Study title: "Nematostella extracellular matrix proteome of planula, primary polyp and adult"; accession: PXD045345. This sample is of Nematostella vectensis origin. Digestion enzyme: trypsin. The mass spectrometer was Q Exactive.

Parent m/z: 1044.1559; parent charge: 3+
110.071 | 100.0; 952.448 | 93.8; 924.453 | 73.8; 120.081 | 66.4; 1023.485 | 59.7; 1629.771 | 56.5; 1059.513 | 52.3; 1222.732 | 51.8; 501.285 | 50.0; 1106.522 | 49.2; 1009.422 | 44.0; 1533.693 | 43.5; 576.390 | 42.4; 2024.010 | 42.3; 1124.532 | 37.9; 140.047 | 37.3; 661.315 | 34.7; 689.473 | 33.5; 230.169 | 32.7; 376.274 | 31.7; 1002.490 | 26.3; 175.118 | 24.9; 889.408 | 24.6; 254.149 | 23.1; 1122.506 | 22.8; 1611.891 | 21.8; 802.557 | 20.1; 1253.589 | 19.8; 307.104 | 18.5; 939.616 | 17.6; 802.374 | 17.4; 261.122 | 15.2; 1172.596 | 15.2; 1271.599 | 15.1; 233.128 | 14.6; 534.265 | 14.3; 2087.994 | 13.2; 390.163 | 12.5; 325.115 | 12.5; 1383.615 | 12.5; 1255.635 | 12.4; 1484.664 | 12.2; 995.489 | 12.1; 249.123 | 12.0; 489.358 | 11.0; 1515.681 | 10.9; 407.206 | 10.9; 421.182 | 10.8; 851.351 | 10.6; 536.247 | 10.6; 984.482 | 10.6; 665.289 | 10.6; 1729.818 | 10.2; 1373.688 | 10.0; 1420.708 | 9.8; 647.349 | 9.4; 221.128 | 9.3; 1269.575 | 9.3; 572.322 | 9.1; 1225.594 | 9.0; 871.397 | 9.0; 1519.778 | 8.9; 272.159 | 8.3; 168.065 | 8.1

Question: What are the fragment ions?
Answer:
110.071  H immonium
952.448  b7
924.453  a7
120.081  F immonium
1023.485  b8
501.285  b3
1106.522  b9-H2O
1009.422  y9
1533.693  b12
1124.532  b9
661.315  b4
230.169  intact tag
175.118  y1
254.149  int(IGT-H2O)
1122.506  y10
1253.589  b10-H2O
1271.599  b10
1383.615  y12
1484.664  y13
995.489  a8
249.123  int(TF)
1515.681  b12-H2O
407.206  y3
851.351  y7
536.247  y4
665.289  y5
1729.818  b14-H2O
221.128  int(TF-CO)
1269.575  y11
272.159  int(IGT)

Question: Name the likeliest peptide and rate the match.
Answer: (tmt)-GVDC(cam)PGHATFFDLTNFIGTGEEETMR
How sure: very high
Other candidates: none

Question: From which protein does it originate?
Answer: Amine oxidase (NEMVEDRAFT_v1g243223, A7S6L3), residues 427 to 452.

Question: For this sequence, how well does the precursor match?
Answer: +2.7 ppm, based on a calculated m/z of 1044.1531.

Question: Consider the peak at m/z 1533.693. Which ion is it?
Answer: m/z 1533.693 represents b12, namely the first 12 residues (GVDCPGHATFFD), charge 1+.